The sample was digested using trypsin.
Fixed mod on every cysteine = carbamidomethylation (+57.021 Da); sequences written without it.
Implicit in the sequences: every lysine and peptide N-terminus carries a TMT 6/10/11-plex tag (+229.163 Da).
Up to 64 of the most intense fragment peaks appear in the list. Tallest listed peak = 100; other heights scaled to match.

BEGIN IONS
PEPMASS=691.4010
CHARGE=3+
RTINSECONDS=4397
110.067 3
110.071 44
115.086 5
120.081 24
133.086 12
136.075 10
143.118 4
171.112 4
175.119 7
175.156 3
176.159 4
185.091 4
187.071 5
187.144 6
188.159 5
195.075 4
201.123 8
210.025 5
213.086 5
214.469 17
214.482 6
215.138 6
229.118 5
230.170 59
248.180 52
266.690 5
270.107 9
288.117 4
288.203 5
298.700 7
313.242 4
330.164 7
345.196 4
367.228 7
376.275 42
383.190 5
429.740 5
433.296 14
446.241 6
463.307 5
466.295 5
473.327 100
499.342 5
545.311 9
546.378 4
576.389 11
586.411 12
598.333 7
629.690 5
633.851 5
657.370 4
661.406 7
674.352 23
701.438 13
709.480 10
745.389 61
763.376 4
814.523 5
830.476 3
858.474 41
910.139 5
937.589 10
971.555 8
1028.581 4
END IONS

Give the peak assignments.
y1 = 376.275, y2 = 473.327, y3 = 586.411, y4 = 701.438, y5 = 814.523, b2 = 446.241, b3 = 545.311, b4 = 674.352, b5 = 745.389, b6 = 858.474, b7 = 971.555, b8 = 1028.581, a6 = 830.476, int LG-CO = 143.118, int LG = 171.112, int GE = 187.071, int TL-CO = 187.144, int VE-CO = 201.123, int TL = 215.138, int VE = 229.118, int GET-H2O = 270.107, int GET = 288.117, int TLD = 330.164, tag ion = 230.170

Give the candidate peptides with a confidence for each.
{"ESVEAILGETLDLPK": "high, 99%"}

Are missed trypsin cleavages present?
It has none.

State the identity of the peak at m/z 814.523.
You are looking at y5 at m/z 814.523, which corresponds to the last 5 residues (LDLPK), charge 1+.